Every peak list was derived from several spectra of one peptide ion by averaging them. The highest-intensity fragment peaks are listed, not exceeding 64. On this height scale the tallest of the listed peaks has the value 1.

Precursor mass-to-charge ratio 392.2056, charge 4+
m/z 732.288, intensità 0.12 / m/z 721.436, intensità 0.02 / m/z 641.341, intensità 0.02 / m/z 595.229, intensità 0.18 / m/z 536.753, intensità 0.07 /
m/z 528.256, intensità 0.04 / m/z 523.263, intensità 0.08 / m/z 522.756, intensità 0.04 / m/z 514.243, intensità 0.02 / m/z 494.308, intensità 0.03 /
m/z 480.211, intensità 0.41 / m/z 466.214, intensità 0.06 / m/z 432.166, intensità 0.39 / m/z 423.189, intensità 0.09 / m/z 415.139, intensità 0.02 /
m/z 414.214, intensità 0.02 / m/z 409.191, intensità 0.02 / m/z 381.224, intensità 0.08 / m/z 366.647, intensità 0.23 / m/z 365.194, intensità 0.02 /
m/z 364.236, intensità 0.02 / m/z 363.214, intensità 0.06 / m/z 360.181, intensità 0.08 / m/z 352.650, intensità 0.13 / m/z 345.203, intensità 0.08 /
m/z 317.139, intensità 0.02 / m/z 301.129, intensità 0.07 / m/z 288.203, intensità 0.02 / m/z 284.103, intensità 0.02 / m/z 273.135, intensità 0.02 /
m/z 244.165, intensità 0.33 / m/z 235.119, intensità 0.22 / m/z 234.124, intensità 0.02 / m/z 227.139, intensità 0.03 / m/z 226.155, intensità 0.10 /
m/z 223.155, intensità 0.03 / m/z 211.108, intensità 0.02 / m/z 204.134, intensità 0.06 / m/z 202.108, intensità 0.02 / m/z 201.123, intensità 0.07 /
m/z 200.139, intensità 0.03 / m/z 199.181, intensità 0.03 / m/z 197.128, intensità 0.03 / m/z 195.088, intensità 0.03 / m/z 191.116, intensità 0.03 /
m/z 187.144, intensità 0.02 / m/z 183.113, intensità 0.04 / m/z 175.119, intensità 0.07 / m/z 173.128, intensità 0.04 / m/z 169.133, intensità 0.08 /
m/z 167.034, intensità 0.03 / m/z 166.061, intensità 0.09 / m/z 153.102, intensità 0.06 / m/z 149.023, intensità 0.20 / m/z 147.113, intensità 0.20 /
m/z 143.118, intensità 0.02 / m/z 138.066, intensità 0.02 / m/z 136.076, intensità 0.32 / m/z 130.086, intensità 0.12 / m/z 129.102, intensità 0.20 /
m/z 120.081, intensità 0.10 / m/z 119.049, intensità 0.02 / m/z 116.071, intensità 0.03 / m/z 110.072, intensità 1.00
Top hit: RC[+57.0215]DYHLNLIHPK
Estimated confidence: firm, 99%
Also possible: none
Matched intensity: 72% | Cleavages seen: 10 of 11 | From protein: NAD kinase (nadK, P0A7B3) | Taxon: Escherichia coli | Stretches of unproven order: R1-C2
Annotation:
m/z 732.288, intensità 0.12 <b5> / m/z 721.436, intensità 0.02 <y6> / m/z 641.341, intensità 0.02 <unassigned> / m/z 595.229, intensità 0.18 <b4> / m/z 536.753, intensità 0.07 <b8^2> /
m/z 528.256, intensità 0.04 <int YHLN> / m/z 523.263, intensità 0.08 <unassigned> / m/z 522.756, intensità 0.04 <unassigned> / m/z 514.243, intensità 0.02 <unassigned> / m/z 494.308, intensità 0.03 <y4> /
m/z 480.211, intensità 0.41 <b7^2> / m/z 466.214, intensità 0.06 <unassigned> / m/z 432.166, intensità 0.39 <b3> / m/z 423.189, intensità 0.09 <b6^2> / m/z 415.139, intensità 0.02 <b3-17> /
m/z 414.214, intensità 0.02 <int YHL> / m/z 409.191, intensità 0.02 <unassigned> / m/z 381.224, intensità 0.08 <y3> / m/z 366.647, intensità 0.23 <b5^2> / m/z 365.194, intensità 0.02 <int HLN> /
m/z 364.236, intensità 0.02 <int LIH> / m/z 363.214, intensità 0.06 <y3-18> / m/z 360.181, intensità 0.08 <unassigned> / m/z 352.650, intensità 0.13 <unassigned> / m/z 345.203, intensità 0.08 <unassigned> /
m/z 317.139, intensità 0.02 <b2> / m/z 301.129, intensità 0.07 <int YH> / m/z 288.203, intensità 0.02 <unassigned> / m/z 284.103, intensità 0.02 <unassigned> / m/z 273.135, intensità 0.02 <int YH-28> /
m/z 244.165, intensità 0.33 <y2> / m/z 235.119, intensità 0.22 <int HP> / m/z 234.124, intensità 0.02 <unassigned> / m/z 227.139, intensità 0.03 <y2-17> / m/z 226.155, intensità 0.10 <y2-18> /
m/z 223.155, intensità 0.03 <unassigned> / m/z 211.108, intensità 0.02 <unassigned> / m/z 204.134, intensità 0.06 <unassigned> / m/z 202.108, intensità 0.02 <unassigned> / m/z 201.123, intensità 0.07 <unassigned> /
m/z 200.139, intensità 0.03 <unassigned> / m/z 199.181, intensità 0.03 <unassigned> / m/z 197.128, intensità 0.03 <unassigned> / m/z 195.088, intensità 0.03 <unassigned> / m/z 191.116, intensità 0.03 <y3^2> /
m/z 187.144, intensità 0.02 <unassigned> / m/z 183.113, intensità 0.04 <unassigned> / m/z 175.119, intensità 0.07 <unassigned> / m/z 173.128, intensità 0.04 <unassigned> / m/z 169.133, intensità 0.08 <unassigned> /
m/z 167.034, intensità 0.03 <unassigned> / m/z 166.061, intensità 0.09 <unassigned> / m/z 153.102, intensità 0.06 <unassigned> / m/z 149.023, intensità 0.20 <unassigned> / m/z 147.113, intensità 0.20 <y1> /
m/z 143.118, intensità 0.02 <unassigned> / m/z 138.066, intensità 0.02 <unassigned> / m/z 136.076, intensità 0.32 <imm. Y> / m/z 130.086, intensità 0.12 <y1-17> / m/z 129.102, intensità 0.20 <y1-18> /
m/z 120.081, intensità 0.10 <unassigned> / m/z 119.049, intensità 0.02 <unassigned> / m/z 116.071, intensità 0.03 <unassigned> / m/z 110.072, intensità 1.00 <imm. H>

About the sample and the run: Species: Escherichia coli. The technique used to fragment the peptides was HCD.